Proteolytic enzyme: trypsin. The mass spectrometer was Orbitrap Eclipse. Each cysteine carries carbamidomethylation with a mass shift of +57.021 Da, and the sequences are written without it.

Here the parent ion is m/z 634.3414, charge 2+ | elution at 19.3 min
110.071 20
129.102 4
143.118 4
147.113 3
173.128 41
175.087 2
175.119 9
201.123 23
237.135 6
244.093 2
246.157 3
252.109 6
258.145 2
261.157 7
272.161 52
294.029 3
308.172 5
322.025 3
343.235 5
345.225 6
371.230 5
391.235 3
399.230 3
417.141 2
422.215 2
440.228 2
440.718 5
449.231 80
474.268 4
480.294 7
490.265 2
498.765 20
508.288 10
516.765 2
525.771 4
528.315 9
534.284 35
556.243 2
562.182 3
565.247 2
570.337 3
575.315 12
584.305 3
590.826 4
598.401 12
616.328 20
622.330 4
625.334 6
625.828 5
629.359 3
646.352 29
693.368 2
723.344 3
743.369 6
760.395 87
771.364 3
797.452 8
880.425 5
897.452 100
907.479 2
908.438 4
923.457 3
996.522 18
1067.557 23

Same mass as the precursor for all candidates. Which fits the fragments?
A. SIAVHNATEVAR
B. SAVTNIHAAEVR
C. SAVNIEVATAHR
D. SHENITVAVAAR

Answer: A
The b and y ions that match come to 21 for A, 4 for B, 3 for C and 3 for D.

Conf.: near certain, 99%
Annotated peaks:
175.12 y1
246.16 y2
345.23 y3
474.27 y4
575.32 y5
646.35 y6
760.40 y7
897.45 y8
449.23 y8^2
996.52 y9
498.77 y9^2
1067.56 y10
534.28 y10^2
590.83 y11^2
201.12 b2
272.16 b3
371.23 b4
508.29 b5
622.33 b6
693.37 b7
923.46 b9
743.37 y7-NH3
880.43 y8-NH3
440.23 y8-H2O^2
440.72 y8-NH3^2
525.77 y10-NH3^2
173.13 a2
343.24 a4
480.29 a5
625.33 p-H2O^2
625.83 p-NH3^2
237.14 internal VH
252.11 internal HN
308.17 internal AVH
422.22 internal AVHN
110.07 H immonium